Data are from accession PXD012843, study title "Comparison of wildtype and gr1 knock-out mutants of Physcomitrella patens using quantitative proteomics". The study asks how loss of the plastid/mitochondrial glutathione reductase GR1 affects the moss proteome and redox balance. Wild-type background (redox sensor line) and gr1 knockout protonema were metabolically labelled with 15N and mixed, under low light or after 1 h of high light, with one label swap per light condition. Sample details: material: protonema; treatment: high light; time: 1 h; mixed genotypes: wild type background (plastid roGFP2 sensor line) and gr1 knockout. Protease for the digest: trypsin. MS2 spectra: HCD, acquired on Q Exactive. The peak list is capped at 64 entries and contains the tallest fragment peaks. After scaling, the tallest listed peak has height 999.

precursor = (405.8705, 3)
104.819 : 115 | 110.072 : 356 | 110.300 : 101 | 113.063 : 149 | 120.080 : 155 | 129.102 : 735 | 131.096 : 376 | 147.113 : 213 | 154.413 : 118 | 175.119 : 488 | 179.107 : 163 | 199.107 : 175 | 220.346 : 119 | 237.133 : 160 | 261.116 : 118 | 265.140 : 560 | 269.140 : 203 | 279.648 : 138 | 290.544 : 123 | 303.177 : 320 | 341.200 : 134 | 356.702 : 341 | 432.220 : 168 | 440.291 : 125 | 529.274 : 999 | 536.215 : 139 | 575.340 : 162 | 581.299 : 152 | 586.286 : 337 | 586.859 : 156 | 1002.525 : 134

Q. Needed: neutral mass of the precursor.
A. With 1.00728 as the proton mass, (m/z − 1.00728) × 3 = 1214.590 Da.

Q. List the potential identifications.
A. GKDDGLTPEQR
ID confidence: very strong

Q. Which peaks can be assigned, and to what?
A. 175.119 [y1], 265.140 [y4(2+)], 303.177 [y2], 432.220 [y3], 529.274 [y4], 586.286 [b6]

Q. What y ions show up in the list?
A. y1, y2, y3 and y4.

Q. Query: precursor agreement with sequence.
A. The mass error is +0.4 ppm, as the calculated m/z is 405.8703.